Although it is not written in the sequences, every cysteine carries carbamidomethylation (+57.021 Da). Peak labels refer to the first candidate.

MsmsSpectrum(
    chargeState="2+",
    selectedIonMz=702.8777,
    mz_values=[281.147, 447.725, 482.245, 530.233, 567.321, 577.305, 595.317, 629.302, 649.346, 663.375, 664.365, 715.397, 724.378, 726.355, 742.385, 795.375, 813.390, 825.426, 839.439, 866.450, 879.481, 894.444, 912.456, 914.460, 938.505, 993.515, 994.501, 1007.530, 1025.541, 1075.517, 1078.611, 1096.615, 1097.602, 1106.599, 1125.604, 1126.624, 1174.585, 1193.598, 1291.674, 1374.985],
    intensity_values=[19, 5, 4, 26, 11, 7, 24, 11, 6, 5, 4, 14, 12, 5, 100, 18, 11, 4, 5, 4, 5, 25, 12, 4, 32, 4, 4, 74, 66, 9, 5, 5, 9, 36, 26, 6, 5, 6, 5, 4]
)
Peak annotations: 281.147 is y(2) +YV | 663.375 is y(6) | 1291.674 is y(12) | 595.317 is b(6) | 742.385 is b(7) +F | 839.439 is b(8) +P | 938.505 is b(9) +V | 1025.541 is b(10) +S | 1174.585 is y(11)-H2O | 577.305 is b(6)-H2O | 724.378 is b(7)-H2O | 1007.530 is b(10)-H2O | 1106.599 is b(11)-H2O | 567.321 is a(6)
Best candidate: IVGSTHFPVSVYV
Match probability: 99%
Modified residues: none; Calculated monoisotopic mass: 1403.7449 Da; Precursor error: -2.9 ppm; Matched intensity: 63%; Backbone bonds with an ion: 7 of 12; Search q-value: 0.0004; Source protein: Zona pellucida-binding protein 1 (Zpbp, Q62522); Protein positions: 62-74; Protein's organism: Mus musculus; Precursor neutral mass: 1403.741 Da; Termini: one end was not made by the enzyme

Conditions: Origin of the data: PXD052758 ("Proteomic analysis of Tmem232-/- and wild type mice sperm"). This sample is of Mus musculus origin. Experimental condition: material: sperm from caudal epididymis; time: 8 weeks old; multiplexed genotypes: Tmem232 knockout and wild type. Digestion was done with trypsin. Data were collected on timsTOF Pro. Charge deconvolution was applied to those fragments whose charge was readable.